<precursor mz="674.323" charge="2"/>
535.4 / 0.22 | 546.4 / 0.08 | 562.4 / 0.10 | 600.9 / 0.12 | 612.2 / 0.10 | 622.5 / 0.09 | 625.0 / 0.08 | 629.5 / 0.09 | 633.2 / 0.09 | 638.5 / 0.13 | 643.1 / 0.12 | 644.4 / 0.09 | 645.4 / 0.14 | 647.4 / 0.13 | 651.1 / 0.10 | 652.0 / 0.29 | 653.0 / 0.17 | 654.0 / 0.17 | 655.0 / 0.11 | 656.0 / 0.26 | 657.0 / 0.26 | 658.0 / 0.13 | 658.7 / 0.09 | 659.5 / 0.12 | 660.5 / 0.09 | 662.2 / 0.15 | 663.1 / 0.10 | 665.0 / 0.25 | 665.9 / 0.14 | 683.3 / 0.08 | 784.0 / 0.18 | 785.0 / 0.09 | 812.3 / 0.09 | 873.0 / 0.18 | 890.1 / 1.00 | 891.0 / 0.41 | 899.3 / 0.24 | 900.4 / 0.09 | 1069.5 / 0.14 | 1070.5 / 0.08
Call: FMGLSEHEIER - 99%
Modifications: none
Formula: C58H90N16O19S
Bond coverage: 6 of 10
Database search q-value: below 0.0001
Organism: Mus musculus
Order not shown by the fragments: G3-L4, E8-R11
Annotated peaks: y7+ at 899.3 | y9++ at 535.4 | y9+ at 1069.5 | y10++ at 600.9 | y7+ isotope at 900.4 | y6+ at 812.3 | y9+ isotope at 1070.5 | y4+ at 546.4 | y5+ at 683.3

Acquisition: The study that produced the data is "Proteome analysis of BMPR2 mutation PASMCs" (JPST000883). Sample source (organism): Mus musculus. Conditions of this sample: material: pulmonary artery smooth muscle cells; genotype: BMPR2 mutant, PERK conditional knockout; treatment: hypoxia. The proteins were cleaved with trypsin. The measurements were made on Orbitrap Fusion ETD. Fragment tolerance: 0.5 m/z.